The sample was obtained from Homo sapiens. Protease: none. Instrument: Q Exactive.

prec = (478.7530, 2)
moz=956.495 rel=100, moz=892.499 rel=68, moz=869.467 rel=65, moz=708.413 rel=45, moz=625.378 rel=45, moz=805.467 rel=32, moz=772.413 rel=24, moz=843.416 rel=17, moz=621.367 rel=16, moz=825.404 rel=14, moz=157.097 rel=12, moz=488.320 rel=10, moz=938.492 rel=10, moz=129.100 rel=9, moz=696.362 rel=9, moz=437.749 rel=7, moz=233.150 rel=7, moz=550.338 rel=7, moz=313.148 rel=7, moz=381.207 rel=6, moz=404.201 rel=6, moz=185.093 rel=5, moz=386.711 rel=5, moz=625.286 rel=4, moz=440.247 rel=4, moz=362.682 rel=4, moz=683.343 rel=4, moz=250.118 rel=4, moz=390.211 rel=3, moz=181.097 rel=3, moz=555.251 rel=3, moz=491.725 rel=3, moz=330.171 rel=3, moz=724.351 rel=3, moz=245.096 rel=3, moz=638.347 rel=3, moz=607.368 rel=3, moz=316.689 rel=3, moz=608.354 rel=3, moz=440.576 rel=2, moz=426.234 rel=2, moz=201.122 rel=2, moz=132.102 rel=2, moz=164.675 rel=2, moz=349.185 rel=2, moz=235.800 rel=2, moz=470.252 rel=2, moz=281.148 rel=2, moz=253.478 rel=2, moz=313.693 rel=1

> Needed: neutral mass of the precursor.
With 1.00728 as the proton mass, (m/z − 1.00728) × 2 = 955.491 Da.

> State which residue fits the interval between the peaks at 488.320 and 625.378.
The separation is 137.058, consistent with histidine (H) at residue mass 137.059.

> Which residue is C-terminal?
Leucine or isoleucine, symbol L/I.

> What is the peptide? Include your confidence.
SPM[Oxidation]HRVTL (confident)

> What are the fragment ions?
132.102: y1, 233.150: y2, 488.320: y4, 625.378: y5, 772.413: y6, 386.711: y6(2+), 869.467: y7, 185.093: b2, 625.286: b5, 313.148: b5(2+), 724.351: b6, 362.682: b6(2+), 825.404: b7, 607.368: y5-H2O, 608.354: y5-NH3, 708.413: y6-CH4SO, 805.467: y7-CH4SO, 426.234: y7-H2O(2+), 404.201: b7-H2O(2+), 157.097: a2, 696.362: a6, 956.495: precursor

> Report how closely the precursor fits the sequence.
The calculated m/z is 478.7527, so the error is +0.5 ppm.

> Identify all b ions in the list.
b2, b5, b6 and b7.